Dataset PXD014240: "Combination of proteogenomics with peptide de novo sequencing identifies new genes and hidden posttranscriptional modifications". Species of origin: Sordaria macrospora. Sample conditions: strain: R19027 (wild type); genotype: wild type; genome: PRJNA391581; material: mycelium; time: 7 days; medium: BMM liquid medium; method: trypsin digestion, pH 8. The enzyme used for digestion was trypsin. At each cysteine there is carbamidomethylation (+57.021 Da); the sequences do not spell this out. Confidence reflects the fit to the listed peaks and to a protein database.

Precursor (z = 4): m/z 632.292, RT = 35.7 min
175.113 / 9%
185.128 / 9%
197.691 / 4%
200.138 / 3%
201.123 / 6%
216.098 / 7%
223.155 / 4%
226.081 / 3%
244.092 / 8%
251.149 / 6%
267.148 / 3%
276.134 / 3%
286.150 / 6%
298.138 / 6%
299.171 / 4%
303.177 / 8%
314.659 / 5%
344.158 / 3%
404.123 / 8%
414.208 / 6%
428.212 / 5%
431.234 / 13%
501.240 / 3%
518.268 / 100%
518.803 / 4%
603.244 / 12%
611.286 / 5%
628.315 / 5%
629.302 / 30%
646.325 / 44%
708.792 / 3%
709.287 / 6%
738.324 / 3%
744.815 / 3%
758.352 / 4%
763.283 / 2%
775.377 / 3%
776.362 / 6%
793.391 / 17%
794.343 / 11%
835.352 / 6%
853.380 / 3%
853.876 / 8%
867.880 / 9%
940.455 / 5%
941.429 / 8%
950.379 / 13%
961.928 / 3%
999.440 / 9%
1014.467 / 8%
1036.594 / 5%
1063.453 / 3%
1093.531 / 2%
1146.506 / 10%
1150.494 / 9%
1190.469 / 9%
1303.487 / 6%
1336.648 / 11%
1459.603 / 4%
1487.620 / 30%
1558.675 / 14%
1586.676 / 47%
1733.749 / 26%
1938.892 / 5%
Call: AINECPACHHPEAVFFQSQQR, near certain, 99%
Elemental formula: C108H160N34O33S2
Calculated mass: 2525.1328 Da
Share of listed intensity explained: 73%
Backbone bonds with an ion: 13 of 20
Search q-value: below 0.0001
Source protein: DNA-directed RNA polymerase subunit (SMACR_08817, A0A8S8ZF49)
Residues: 90-110
Fragment matches:
| m/z | ion |
|---|---|
| 303.177 | y2 |
| 431.234 | y3 |
| 518.268 | y4 |
| 646.325 | y5 |
| 793.391 | y6 |
| 940.455 | y7 |
| 1336.648 | y11 |
| 1938.892 | y16 |
| 185.128 | b2 |
| 299.171 | b3 |
| 428.212 | b4 |
| 1190.469 | b10 |
| 708.792 | b12(2+) |
| 1487.620 | b13 |
| 1586.676 | b14 |
| 1733.749 | b15 |
| 286.150 | y2-17 |
| 414.208 | y3-17 |
| 501.240 | y4-17 |
| 628.315 | y5-18 |
| 629.302 | y5-17 |
| 314.659 | y5-18(2+) |
| 775.377 | y6-18 |
| 776.362 | y6-17 |
| 1093.531 | y9-17 |
| 738.324 | b7-18 |
| 1558.675 | a14 |
| 216.098 | internal-QS |
| 226.081 | internal-NE-18 |
| 244.092 | internal-NE |
| 276.134 | internal-FQ |
| 298.138 | internal-PEA |
| 344.158 | internal-QSQ |
| 404.123 | internal-NEC |
| 603.244 | internal-PACHH |